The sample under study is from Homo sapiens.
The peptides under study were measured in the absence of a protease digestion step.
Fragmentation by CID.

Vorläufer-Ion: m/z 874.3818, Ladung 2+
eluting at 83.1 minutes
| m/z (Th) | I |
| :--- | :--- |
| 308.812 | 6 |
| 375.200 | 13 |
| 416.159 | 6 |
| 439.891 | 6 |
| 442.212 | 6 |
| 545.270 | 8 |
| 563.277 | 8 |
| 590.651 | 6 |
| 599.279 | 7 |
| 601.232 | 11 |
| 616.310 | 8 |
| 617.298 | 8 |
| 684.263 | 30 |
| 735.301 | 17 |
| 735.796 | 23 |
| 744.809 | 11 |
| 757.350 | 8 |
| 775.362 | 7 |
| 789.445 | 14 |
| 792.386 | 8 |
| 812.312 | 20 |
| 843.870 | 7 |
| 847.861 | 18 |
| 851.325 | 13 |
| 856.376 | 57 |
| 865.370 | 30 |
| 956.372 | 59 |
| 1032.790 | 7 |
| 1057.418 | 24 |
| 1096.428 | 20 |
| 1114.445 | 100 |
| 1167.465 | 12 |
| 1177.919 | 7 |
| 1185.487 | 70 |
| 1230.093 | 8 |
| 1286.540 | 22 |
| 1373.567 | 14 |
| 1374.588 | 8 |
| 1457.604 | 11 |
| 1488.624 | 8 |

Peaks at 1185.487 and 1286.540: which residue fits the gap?
The interval measures 101.053 and matches threonine (T), residue mass 101.048.

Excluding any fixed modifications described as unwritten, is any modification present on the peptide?
Modifications to report: none.

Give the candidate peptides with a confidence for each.
FLNSTAGTSGGAYDHSY (confidence 0.99)

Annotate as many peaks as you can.
- b3, 375.20
- b5-H2O, 545.27
- b5, 563.28
- b6-H2O, 616.31
- b6-NH3, 617.30
- y5, 684.26
- y15-H2O++, 735.30
- y15-NH3++, 735.80
- b8-NH3, 775.36
- b8, 792.39
- y7, 812.31
- y8-H2O, 851.33
- precursor-H2O++, 865.37
- y9, 956.37
- y10, 1057.42
- y11-H2O, 1096.43
- y11, 1114.45
- y12-H2O, 1167.47
- y12, 1185.49
- y13, 1286.54
- y14, 1373.57

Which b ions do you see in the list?
b3, b5 and b8.